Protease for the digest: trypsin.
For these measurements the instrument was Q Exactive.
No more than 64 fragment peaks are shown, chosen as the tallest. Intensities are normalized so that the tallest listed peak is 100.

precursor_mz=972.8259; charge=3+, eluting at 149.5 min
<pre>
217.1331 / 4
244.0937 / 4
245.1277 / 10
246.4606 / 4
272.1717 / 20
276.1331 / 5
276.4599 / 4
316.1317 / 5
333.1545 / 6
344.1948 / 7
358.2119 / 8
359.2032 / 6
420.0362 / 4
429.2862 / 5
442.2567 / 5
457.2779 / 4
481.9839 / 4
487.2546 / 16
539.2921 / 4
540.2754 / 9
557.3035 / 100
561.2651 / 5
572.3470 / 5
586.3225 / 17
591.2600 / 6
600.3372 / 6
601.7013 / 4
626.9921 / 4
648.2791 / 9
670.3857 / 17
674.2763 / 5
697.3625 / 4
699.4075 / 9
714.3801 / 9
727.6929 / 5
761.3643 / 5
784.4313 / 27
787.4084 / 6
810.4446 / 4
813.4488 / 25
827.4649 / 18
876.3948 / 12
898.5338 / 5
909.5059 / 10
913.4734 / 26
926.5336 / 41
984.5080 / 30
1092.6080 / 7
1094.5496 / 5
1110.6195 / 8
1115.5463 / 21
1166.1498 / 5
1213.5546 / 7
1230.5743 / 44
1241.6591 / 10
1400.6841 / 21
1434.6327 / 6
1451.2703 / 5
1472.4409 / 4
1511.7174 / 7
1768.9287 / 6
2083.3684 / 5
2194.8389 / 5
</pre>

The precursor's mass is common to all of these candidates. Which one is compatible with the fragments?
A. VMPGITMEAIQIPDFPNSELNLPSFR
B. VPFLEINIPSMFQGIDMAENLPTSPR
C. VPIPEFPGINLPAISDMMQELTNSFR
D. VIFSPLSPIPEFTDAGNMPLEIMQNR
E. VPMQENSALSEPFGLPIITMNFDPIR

B, i.e. VPFLEINIPSMFQGIDMAENLPTSPR.

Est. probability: 0.99
Peak annotations:
  272.1717 y2
  359.2032 y3
  557.3035 y5
  670.3857 y6
  784.4313 y7
  913.4734 y8
  984.5080 y9
  1115.5463 y10
  1230.5743 y11
  1400.6841 y13
  344.1948 b3
  457.2779 b4
  586.3225 b5
  699.4075 b6
  813.4488 b7
  926.5336 b8
  1110.6195 b10
  1241.6591 b11
  539.2921 y5-H2O
  540.2754 y5-NH3
  1213.5546 y11-NH3
  1511.7174 y14-NH3
  909.5059 b8-NH3
  1092.6080 b10-H2O
  429.2862 a4
  898.5338 a8
  217.1331 internal PF-CO
  244.0937 internal EN
  245.1277 internal PF
  276.1331 internal FQ
  316.1317 internal PSM
  333.1545 internal FQG
  358.2119 internal PFL
  487.2546 internal PFLE
  591.2600 internal PSMFQ
  600.3372 internal PFLEI
  648.2791 internal PSMFQG
  714.3801 internal PFLEIN